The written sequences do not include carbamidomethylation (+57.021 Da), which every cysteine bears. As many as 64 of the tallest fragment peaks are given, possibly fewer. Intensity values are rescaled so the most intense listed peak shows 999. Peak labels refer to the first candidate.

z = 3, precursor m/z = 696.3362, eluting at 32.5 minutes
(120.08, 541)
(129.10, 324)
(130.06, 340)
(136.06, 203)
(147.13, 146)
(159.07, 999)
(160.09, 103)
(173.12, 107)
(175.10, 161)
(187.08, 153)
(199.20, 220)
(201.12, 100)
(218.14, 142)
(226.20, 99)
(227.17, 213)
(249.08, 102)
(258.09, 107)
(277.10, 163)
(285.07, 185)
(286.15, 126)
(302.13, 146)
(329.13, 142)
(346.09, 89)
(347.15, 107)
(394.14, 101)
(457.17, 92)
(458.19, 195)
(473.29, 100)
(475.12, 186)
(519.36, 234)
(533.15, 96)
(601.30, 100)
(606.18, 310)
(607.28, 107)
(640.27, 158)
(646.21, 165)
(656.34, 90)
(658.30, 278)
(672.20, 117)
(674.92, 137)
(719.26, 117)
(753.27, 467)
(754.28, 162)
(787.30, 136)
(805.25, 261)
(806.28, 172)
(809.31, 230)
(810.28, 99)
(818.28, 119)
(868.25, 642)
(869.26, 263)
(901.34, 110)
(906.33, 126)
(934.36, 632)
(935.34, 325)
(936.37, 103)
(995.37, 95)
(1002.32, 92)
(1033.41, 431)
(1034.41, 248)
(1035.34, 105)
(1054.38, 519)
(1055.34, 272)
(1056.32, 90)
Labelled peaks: imm. F = 120.08; y1+ = 147.13; imm. W = 159.07; y2+ = 218.14; b2+ = 226.20; a3+ = 285.07; y3-H2O+ = 329.13; y3+ = 347.15; y4-H2O+ = 457.17; y4+ = 475.12; b10-H2O++ = 601.30; y5+ = 606.18; y5+ iso1 = 607.28; b6-H2O+ = 640.27; b6+ = 658.30; y6+ = 753.27; y6+ iso1 = 754.28; b7-H2O+ = 787.30; b7+ = 805.25; b7+ iso1 = 806.28; y7+ = 868.25; y7+ iso1 = 869.26; b8+ = 934.36; b9+ = 1033.41; b9+ iso1 = 1034.41; y8+ = 1054.38; y8+ iso1 = 1055.34
Matches: {"KPSPFTFEVWDFMQEAK": 0.99}
Formula: C99H139N21O27S
Precursor mass error: -0.1 ppm
Cleavages seen: 12 of 16

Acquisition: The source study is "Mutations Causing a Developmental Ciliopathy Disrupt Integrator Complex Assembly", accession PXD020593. Species in the dataset: Drosophila melanogaster and Homo sapiens. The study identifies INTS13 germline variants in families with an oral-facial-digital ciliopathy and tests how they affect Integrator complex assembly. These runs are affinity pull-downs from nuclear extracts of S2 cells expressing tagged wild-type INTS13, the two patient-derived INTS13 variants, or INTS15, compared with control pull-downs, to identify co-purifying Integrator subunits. Sample conditions: strain: S2. Enzymatic digestion was performed using trypsin. The data come from Orbitrap Fusion. The fragment scans are low resolution (about ±0.5 m/z).